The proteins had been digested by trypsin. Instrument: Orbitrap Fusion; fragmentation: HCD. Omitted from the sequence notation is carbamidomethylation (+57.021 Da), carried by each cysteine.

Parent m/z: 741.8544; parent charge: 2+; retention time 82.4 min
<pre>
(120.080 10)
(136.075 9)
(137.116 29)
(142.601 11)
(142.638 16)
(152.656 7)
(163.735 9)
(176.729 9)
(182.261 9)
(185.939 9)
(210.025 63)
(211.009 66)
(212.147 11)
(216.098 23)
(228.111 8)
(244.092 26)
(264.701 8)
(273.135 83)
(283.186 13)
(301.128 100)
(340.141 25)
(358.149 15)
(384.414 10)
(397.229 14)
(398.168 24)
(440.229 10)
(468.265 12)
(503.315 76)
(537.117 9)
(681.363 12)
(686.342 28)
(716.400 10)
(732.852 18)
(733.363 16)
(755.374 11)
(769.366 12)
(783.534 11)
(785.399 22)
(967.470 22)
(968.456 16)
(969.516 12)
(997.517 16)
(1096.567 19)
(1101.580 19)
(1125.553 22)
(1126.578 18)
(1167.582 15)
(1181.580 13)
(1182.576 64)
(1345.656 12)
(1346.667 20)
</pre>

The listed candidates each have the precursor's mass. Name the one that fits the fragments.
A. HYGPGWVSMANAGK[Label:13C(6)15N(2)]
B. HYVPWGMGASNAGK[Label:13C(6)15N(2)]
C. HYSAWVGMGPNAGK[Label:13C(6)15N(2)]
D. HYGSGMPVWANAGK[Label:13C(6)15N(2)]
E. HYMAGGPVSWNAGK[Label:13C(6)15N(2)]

A.

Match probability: 0.99
Peaks accounted for: 301.128 is b2; 273.135 is a2; 1182.576 is y12; 137.116 is y1-H2O; 686.342 is y7; 340.141 is b3-H2O; 1125.553 is y11; 785.399 is y8; 732.852 is precursor-H2O^2+; 358.149 is b3; 397.229 is y4; 283.186 is y3; 468.265 is y5; 1345.656 is y13; 212.147 is y2; 440.229 is internal-PGWV; 136.075 is imm. Y